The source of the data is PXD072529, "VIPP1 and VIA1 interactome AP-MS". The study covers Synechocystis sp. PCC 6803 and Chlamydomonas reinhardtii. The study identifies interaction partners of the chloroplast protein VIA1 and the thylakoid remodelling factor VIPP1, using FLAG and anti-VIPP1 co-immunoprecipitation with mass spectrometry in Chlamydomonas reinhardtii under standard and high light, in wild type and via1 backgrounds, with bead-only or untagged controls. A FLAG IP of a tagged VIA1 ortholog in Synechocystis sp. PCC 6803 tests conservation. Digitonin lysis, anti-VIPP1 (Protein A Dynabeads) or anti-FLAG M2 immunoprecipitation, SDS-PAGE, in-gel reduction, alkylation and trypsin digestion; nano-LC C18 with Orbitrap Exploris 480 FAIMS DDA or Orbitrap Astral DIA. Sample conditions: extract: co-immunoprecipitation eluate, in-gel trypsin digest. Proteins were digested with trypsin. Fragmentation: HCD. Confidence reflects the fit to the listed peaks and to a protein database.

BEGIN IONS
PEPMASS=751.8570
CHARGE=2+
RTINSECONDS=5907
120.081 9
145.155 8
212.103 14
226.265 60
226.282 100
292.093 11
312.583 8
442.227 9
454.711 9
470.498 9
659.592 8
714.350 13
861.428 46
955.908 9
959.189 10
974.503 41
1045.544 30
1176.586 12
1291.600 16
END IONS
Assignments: 861.428 -> y6 | 974.503 -> y7 | 1045.544 -> y8 | 1291.600 -> y10 | 212.103 -> b2 | 714.350 -> y5 | 1176.586 -> y9 | 120.081 -> F immonium
Proposed peptide: NPDMALFQTFYR
Conf.: 99%
Close rivals: none close
Elemental formula: C69H99N17O19S | Explained intensity: 43% | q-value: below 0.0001 | Source protein: Coenzyme Q-binding protein COQ10 START domain-containing protein (CHLRE_09g400627v5, A0A2K3DEZ2) | Residues: 143-154 | Taxon: Chlamydomonas reinhardtii